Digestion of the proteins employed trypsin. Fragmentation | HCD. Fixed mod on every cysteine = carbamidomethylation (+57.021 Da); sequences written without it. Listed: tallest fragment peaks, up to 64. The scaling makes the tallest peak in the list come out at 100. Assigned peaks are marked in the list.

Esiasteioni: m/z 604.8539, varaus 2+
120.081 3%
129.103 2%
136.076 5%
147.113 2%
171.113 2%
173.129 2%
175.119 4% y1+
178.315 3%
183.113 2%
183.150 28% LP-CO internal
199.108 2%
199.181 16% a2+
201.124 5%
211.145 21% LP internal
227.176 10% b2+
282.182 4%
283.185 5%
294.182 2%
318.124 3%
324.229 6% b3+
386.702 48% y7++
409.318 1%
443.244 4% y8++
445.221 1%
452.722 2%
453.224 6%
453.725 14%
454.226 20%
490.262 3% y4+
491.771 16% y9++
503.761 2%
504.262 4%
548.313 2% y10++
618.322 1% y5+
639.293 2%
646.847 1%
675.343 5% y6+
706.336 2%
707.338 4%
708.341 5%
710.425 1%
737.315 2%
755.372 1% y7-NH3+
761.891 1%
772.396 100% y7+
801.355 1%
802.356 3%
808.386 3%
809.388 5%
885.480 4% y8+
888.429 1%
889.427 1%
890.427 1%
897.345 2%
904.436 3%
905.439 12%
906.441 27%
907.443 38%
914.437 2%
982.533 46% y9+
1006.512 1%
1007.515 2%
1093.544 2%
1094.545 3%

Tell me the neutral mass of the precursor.
1207.693 Da = 2 × (m/z − 1.00728).

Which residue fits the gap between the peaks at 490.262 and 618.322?
The match is glutamine (Q): gap 128.060, residue mass 128.059.

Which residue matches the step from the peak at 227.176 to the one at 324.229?
Spacing 97.053 -> proline (P), residue mass 97.053.

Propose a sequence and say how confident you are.
#1 ILPLPGQSVER (0.99)